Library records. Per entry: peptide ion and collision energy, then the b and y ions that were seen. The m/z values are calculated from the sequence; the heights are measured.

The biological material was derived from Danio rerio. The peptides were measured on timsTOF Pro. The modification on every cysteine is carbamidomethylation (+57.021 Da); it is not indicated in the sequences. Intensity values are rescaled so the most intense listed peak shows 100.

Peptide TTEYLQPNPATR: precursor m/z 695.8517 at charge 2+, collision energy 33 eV
[332.145, 44] b3
[347.204, 29] y3
[444.257, 25] y4
[495.209, 60] b4
[558.299, 20] y5
[608.293, 27] b5
[655.352, 100] y6
[736.351, 31] b6
[783.411, 49] y7
[896.495, 39] y8
[1059.558, 23] y9
[1188.601, 15] y10

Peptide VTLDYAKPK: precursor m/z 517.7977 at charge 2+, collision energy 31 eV
[372.261, 62] y3
[429.234, 14] b4
[443.298, 14] y4
[606.361, 100] y5
[721.388, 18] y6
[834.472, 66] y7
[935.520, 61] y8

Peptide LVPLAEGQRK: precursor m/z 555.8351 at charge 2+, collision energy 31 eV
[213.160, 11] b2
[310.213, 4] b3
[423.297, 7] b4
[431.272, 7] y3
[488.294, 16] y4
[617.337, 29] y5
[688.374, 100] y6
[801.458, 26] y7
[808.456, 5] b8
[898.510, 53] y8
[997.579, 2] y9

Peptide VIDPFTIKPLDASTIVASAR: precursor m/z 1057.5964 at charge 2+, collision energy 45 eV
[328.187, 38] b3
[333.188, 15] y3
[404.225, 62] y4
[425.239, 53] b4
[503.294, 100] y5
[572.308, 32] b5
[616.378, 55] y6
[673.356, 74] b6
[717.425, 35] y7
[786.440, 55] b7
[804.457, 27] y8
[875.495, 83] y9
[914.535, 65] b8
[990.521, 33] y10
[1124.671, 52] b10
[1200.658, 32] y12
[1239.698, 42] b11
[1328.753, 24] y13

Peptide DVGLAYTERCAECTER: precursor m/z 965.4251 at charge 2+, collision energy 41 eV
[215.103, 9] b2
[272.124, 44] b3
[304.162, 92] y2
[385.208, 21] b4
[405.209, 100] y3
[456.245, 37] b5
[565.240, 39] y4
[619.309, 12] b6
[694.282, 28] y5
[720.356, 9] b7
[849.399, 37] b8

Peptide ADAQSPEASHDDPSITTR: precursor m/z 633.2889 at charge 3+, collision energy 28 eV
[386.167, 51] b4
[473.199, 60] b5
[674.383, 50] y6
[699.294, 9] b7
[713.334, 50] y13 2+
[756.850, 100] y14 2+
[789.410, 10] y7
[820.879, 48] y15 2+
[856.398, 38] y16 2+
[904.437, 12] y8
[1041.496, 25] y9
[1128.528, 10] y10

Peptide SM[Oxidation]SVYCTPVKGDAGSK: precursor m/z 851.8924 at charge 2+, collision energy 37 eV
[291.166, 96] y3
[322.107, 46] b3
[362.203, 88] y4
[421.175, 73] b4
[477.230, 83] y5
[534.252, 96] y6
[584.238, 50] b5
[845.317, 100] b7
[858.468, 25] y9
[959.516, 27] y10
[1282.610, 19] y12

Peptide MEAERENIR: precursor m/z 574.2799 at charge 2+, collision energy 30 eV
[261.090, 100] b2
[288.203, 29] y2
[332.127, 88] b3
[402.246, 18] y3
[461.170, 13] b4
[531.289, 13] y4
[687.390, 59] y5
[746.314, 69] b6
[860.357, 44] b7
[887.469, 50] y7
[973.441, 53] b8

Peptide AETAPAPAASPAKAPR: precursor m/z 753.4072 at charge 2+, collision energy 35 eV
[272.172, 55] y2
[302.135, 48] b3
[343.209, 33] y3
[373.172, 89] b4
[470.225, 88] b5
[471.304, 63] y4
[541.262, 25] b6
[638.314, 47] b7
[639.394, 53] y6
[709.352, 30] b8
[726.426, 37] y7
[797.463, 51] y8
[867.421, 23] b10
[868.500, 25] y9
[965.553, 100] y10
[1036.590, 49] y11
[1133.643, 45] y12
[1204.680, 19] y13
[1305.727, 30] y14

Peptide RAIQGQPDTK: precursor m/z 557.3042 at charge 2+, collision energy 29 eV
[248.160, 97] y2
[341.230, 100] b3
[363.187, 25] y3
[460.240, 61] y4
[469.288, 67] b4
[526.310, 34] b5
[588.299, 79] y5
[645.320, 16] y6
[654.368, 47] b6
[866.448, 54] b8
[957.500, 28] y9
[967.496, 12] b9

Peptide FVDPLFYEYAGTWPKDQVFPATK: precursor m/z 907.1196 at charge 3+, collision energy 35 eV
[247.144, 62] b2
[362.171, 29] b3
[416.250, 94] y4
[459.224, 12] b4
[565.814, 48] y10 2+
[572.308, 60] b5
[719.376, 51] b6
[737.888, 11] y13 2+
[773.407, 86] y14 2+
[854.938, 32] y15 2+
[882.440, 11] b7
[905.473, 40] y8
[919.460, 52] y16 2+
[1000.991, 59] y17 2+
[1074.526, 89] y18 2+
[1079.020, 11] b18 2+
[1130.620, 38] y10
[1131.068, 58] y19 2+
[1152.554, 55] b19 2+
[1179.594, 48] y20 2+
[1237.107, 100] y21 2+
[1287.123, 46] b22 2+

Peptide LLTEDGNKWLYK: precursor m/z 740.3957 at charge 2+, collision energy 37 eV
[310.176, 43] y2
[328.223, 25] b3
[423.260, 31] y3
[457.266, 39] b4
[572.293, 39] b5
[609.340, 72] y4
[629.314, 58] b6
[737.434, 13] y5
[851.477, 10] y6
[871.452, 48] b8
[908.499, 100] y7
[1023.526, 52] y8
[1057.531, 22] b9
[1152.568, 45] y9
[1170.615, 27] b10
[1253.616, 29] y10

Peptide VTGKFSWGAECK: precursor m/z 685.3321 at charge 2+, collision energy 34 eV
[307.143, 16] y2
[386.240, 21] b4
[436.186, 67] y3
[507.223, 91] y4
[533.308, 16] b5
[564.245, 79] y5
[620.340, 100] b6
[750.324, 90] y6
[806.420, 59] b7
[837.356, 79] y7
[863.441, 62] b8
[934.478, 97] b9
[984.424, 81] y8
[1063.521, 97] b10
[1112.519, 33] y9
[1169.541, 16] y10

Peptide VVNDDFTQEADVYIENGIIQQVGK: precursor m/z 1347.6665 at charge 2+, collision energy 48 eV
[204.134, 36] y2
[303.203, 41] y3
[313.187, 9] b3
[428.214, 32] b4
[431.261, 56] y4
[543.241, 47] b5
[559.320, 100] y5
[672.404, 69] y6
[690.309, 30] b6
[785.488, 9] y7
[791.357, 47] b7
[842.509, 50] y8
[919.416, 30] b8
[956.552, 34] y9
[1048.458, 51] b9
[1085.595, 54] y10
[1119.495, 50] b10
[1198.679, 15] y11
[1234.522, 23] b11
[1333.591, 21] b12
[1361.742, 33] y12
[1460.811, 19] y13
[1496.654, 8] b13
[1575.838, 19] y14
[1609.738, 13] b14